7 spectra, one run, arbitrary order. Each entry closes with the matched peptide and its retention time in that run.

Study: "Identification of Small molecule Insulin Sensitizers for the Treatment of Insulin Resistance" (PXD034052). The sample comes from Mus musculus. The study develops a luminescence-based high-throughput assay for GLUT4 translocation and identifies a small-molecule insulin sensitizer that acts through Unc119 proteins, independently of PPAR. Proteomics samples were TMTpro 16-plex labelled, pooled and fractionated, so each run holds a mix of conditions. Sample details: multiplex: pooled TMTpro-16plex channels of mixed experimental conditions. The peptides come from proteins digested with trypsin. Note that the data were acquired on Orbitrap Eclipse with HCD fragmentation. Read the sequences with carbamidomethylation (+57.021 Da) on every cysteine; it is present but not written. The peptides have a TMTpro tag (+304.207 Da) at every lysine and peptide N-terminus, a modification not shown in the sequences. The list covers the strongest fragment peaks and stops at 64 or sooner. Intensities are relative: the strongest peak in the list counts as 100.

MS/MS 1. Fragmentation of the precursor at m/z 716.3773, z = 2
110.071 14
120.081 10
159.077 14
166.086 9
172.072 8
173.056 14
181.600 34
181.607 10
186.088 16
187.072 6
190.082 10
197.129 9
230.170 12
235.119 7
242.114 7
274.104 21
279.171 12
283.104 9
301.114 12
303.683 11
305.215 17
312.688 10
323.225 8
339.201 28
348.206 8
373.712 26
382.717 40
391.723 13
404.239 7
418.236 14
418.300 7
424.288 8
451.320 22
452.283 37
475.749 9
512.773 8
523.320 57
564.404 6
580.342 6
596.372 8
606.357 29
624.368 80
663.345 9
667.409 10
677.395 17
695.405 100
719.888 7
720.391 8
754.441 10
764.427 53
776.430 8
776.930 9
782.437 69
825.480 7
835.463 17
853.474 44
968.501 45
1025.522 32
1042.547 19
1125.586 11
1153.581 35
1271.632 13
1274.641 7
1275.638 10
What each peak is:
| m/z | ion |
|---|---|
| 166.086 | y(1) +F |
| 279.171 | y(2) +I |
| 452.283 | b(1) +F |
| 523.320 | b(2) +A |
| 624.368 | b(3) +T |
| 695.405 | b(4) +A |
| 782.437 | b(5) +S |
| 853.474 | b(6) +A |
| 968.501 | b(7) +D |
| 1025.522 | b(8) +G |
| 1153.581 | b(9) +Q |
| 606.357 | b(3)-18 |
| 677.395 | b(4)-18 |
| 764.427 | b(5)-18 |
| 835.463 | b(6)-18 |
| 424.288 | a(1) |
| 596.372 | a(3) |
| 667.409 | a(4) |
| 754.441 | a(5) |
| 825.480 | a(6) |
| 1125.586 | a(9) |
| 159.077 | int. AS |
| 173.056 | int. DG |
| 186.088 | int. GQ |
| 187.072 | int. AD |
| 274.104 | int. SAD |
| 301.114 | int. DGQ |
| 120.081 | F immonium |
| 305.215 | whole tag |
Top hit: FATASADGQIF
Estimated probability: 0.99
Also possible: n/a
RT (min): 48.4

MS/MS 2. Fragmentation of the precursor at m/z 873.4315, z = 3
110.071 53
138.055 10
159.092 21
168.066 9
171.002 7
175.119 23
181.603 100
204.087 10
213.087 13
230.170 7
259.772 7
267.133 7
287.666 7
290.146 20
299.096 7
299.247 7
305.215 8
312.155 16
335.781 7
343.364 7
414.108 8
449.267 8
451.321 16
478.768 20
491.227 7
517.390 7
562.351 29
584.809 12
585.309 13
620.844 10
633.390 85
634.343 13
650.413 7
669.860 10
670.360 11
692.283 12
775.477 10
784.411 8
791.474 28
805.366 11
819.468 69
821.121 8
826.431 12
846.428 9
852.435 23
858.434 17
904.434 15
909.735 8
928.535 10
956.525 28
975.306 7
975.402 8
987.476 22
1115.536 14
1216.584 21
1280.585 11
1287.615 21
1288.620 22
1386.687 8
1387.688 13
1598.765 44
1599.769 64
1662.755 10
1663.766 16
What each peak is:
| m/z | ion |
|---|---|
| 175.119 | y(1) +R |
| 290.146 | y(2) +D |
| 692.283 | y(6) |
| 805.366 | y(7) +L |
| 904.434 | y(8) +V |
| 1280.585 | y(11) +TQM(+15.99) |
| 1662.755 | y(15) |
| 449.267 | b(2) +SG |
| 562.351 | b(3) +L |
| 633.390 | b(4) +A |
| 819.468 | b(5) +W |
| 956.525 | b(6) +H |
| 478.768 | b(6)^2+ |
| 584.809 | b(8)^2+ +PD |
| 634.343 | b(9)^2+ +V |
| 669.860 | b(10)^2+ +A |
| 784.411 | b(12)^2+ +TQ |
| 987.476 | y(9)-64 |
| 1115.536 | y(10)-64 |
| 1216.584 | y(11)-64 |
| 1287.615 | y(12)-64 |
| 1386.687 | y(13)-64 |
| 1598.765 | y(15)-64 |
| 791.474 | a(5) |
| 928.535 | a(6) |
| 312.155 | int. PDV |
| 110.071 | H immonium |
| 159.092 | W immonium |
| 305.215 | whole tag |
| 585.309 | b(8)^2+ 13C |
| 670.360 | b(10)^2+ 13C |
| 1288.620 | y(12)-64 13C |
| 1387.688 | y(13)-64 13C |
| 1599.769 | y(15)-64 13C |
| 1663.766 | y(15) 13C |
Top hit: SGLAWHPDVATQM(+15.99)VLASEDDR
Estimated probability: 0.99
Also possible: n/a
RT (min): 37.6

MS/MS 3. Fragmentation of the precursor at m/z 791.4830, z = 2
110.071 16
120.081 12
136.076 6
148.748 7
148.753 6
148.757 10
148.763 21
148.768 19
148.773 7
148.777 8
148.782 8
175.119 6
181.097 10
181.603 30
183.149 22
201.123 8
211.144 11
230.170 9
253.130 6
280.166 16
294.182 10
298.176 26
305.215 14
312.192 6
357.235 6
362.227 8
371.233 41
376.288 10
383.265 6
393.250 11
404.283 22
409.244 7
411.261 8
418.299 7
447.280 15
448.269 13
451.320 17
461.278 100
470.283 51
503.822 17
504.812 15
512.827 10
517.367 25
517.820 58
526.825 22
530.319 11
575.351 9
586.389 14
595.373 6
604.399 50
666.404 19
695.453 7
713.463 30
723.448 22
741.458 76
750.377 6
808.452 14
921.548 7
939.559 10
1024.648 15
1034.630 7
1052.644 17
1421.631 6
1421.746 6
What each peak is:
| m/z | ion |
|---|---|
| 530.319 | y(5) |
| 404.283 | b(1) +V |
| 517.367 | b(2) +I |
| 604.399 | b(3) +S |
| 741.458 | b(4) +H |
| 939.559 | b(6) +PT |
| 470.283 | b(6)^2+ |
| 1052.644 | b(7) +L |
| 526.825 | b(7)^2+ |
| 575.351 | b(8)^2+ +P |
| 586.389 | b(3)-18 |
| 723.448 | b(4)-18 |
| 921.548 | b(6)-18 |
| 461.278 | b(6)-18^2+ |
| 1034.630 | b(7)-18 |
| 517.820 | b(7)-18^2+ |
| 666.404 | b(10)-18^2+ |
| 376.288 | a(1) |
| 713.463 | a(4) |
| 1024.648 | a(7) |
| 183.149 | int. LP-28 |
| 201.123 | int. IS |
| 211.144 | int. LP |
| 280.166 | int. PIS-18 |
| 294.182 | int. PTL-18 |
| 298.176 | int. PIS |
| 312.192 | int. PTL |
| 409.244 | int. PTLP |
| 411.261 | int. LPIS |
| 110.071 | H immonium |
| 305.215 | whole tag |
Top hit: VISHPTLPISIT
Estimated probability: 0.99
Also possible: n/a
RT (min): 56.2

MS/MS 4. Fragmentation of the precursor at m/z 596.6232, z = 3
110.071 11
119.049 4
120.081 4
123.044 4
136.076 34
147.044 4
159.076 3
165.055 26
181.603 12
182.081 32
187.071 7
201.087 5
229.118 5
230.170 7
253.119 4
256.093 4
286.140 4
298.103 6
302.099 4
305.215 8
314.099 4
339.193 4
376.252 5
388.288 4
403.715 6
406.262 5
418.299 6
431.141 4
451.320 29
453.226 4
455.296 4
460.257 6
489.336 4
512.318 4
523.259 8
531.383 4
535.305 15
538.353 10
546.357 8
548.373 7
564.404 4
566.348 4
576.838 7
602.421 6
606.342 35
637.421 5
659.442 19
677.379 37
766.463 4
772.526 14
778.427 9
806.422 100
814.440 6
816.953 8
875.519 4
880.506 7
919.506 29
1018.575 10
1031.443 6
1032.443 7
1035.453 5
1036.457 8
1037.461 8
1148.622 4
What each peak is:
| m/z | ion |
|---|---|
| 182.081 | y(1) +Y |
| 253.119 | y(2) +A |
| 406.262 | b(1) +T |
| 535.305 | b(2) +E |
| 606.342 | b(3) +A |
| 677.379 | b(4) +A |
| 806.422 | b(5) +E |
| 919.506 | b(6) +I |
| 1018.575 | b(7) +V |
| 778.427 | a(5) |
| 159.076 | int. SA |
| 187.071 | int. EG |
| 201.087 | int. EA |
| 229.118 | int. VE |
| 286.140 | int. VEG |
| 302.099 | int. GED |
| 431.141 | int. EGED |
| 136.076 | Y immonium |
| 305.215 | whole tag |
Top hit: TEAAEIVEGEDSAY
Estimated probability: 0.99
Also possible: n/a
RT (min): 28.8

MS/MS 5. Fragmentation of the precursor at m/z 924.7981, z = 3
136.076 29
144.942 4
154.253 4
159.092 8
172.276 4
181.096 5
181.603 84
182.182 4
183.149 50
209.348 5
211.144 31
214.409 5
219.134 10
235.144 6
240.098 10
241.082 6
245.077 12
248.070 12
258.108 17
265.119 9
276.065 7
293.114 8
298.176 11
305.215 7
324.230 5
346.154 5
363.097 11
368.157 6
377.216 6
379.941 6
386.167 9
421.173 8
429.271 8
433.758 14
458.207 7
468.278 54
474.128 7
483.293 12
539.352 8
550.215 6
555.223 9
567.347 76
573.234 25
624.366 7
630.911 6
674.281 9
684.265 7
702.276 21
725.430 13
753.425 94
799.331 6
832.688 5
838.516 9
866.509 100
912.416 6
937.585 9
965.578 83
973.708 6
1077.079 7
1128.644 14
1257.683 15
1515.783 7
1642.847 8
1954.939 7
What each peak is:
| m/z | ion |
|---|---|
| 219.134 | y(2) +LS |
| 429.271 | y(4) +PI |
| 468.278 | b(1) +Y |
| 567.347 | b(2) +V |
| 753.425 | b(3) +W |
| 866.509 | b(4) +L |
| 965.578 | b(5) +V |
| 1128.644 | b(6) +Y |
| 1257.683 | b(7) +E |
| 1642.847 | b(10) +QEQ |
| 539.352 | a(2) |
| 725.430 | a(3) |
| 838.516 | a(4) |
| 937.585 | a(5) |
| 183.149 | int. PL-28 |
| 211.144 | int. PL |
| 240.098 | int. EQ-18 |
| 245.077 | int. DE |
| 248.070 | int. SC |
| 258.108 | int. EQ |
| 265.119 | int. YE-28 |
| 276.065 | int. CD |
| 293.114 | int. YE |
| 298.176 | int. PLS |
| 324.230 | int. PIL |
| 363.097 | int. SCD |
| 368.157 | int. QEQ-18 |
| 386.167 | int. QEQ |
| 421.173 | int. YEQ |
| 458.207 | int. PLSC |
| 550.215 | int. YEQE |
| 573.234 | int. PLSCD |
| 702.276 | int. PLSCDE |
| 136.076 | Y immonium |
| 159.092 | W immonium |
| 305.215 | whole tag |
Top hit: YVWLVYEQEQPLSCDEPILS
Estimated probability: 0.99
Also possible: n/a
RT (min): 85.8

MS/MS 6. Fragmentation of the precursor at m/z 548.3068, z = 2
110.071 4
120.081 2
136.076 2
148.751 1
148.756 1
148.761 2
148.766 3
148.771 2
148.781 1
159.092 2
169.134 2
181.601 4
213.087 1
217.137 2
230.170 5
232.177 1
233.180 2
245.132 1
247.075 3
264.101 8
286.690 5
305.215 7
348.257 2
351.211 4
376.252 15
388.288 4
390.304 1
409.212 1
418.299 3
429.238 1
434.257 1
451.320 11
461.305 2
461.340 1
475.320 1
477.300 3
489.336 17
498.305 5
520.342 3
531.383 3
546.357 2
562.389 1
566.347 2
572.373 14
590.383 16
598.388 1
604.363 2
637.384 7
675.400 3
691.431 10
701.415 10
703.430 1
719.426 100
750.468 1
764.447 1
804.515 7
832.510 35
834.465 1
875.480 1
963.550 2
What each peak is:
| m/z | ion |
|---|---|
| 264.101 | y(2) +MN |
| 376.252 | b(1) +A |
| 489.336 | b(2) +L |
| 590.383 | b(3) +T |
| 719.426 | b(4) +E |
| 832.510 | b(5) +L |
| 963.550 | b(6) +M |
| 247.075 | y(2)-17 |
| 572.373 | b(3)-18 |
| 701.415 | b(4)-18 |
| 348.257 | a(1) |
| 461.340 | a(2) |
| 562.389 | a(3) |
| 691.431 | a(4) |
| 804.515 | a(5) |
| 217.137 | int. LM-28 |
| 245.132 | int. LM |
| 305.215 | whole tag |
Top hit: ALTELMN
Estimated probability: 0.98
Also possible: n/a
RT (min): 41.2

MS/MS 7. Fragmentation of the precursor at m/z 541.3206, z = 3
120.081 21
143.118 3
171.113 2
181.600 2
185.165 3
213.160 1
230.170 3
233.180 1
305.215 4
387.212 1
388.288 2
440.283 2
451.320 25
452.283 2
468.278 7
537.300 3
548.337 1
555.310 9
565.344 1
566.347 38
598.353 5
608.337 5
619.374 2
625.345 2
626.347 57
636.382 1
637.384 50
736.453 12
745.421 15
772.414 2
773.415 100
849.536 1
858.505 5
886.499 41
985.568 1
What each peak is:
| m/z | ion |
|---|---|
| 451.320 | y(1) +K |
| 566.347 | y(2) +D |
| 637.384 | y(3) +A |
| 736.453 | y(4) +V |
| 849.536 | y(5) +L |
| 468.278 | b(1) +Y |
| 555.310 | b(2) +S |
| 626.347 | b(3) +A |
| 773.415 | b(4) +F |
| 886.499 | b(5) +L |
| 985.568 | b(6) +V |
| 548.337 | y(2)-18 |
| 619.374 | y(3)-18 |
| 537.300 | b(2)-18 |
| 608.337 | b(3)-18 |
| 440.283 | a(1) |
| 598.353 | a(3) |
| 745.421 | a(4) |
| 858.505 | a(5) |
| 143.118 | int. VA-28 |
| 171.113 | int. VA |
| 185.165 | int. LV-28 |
| 213.160 | int. LV |
| 120.081 | F immonium |
| 305.215 | whole tag |
Top hit: YSAFLVADK
Estimated probability: 0.99
Also possible: n/a
RT (min): 42.1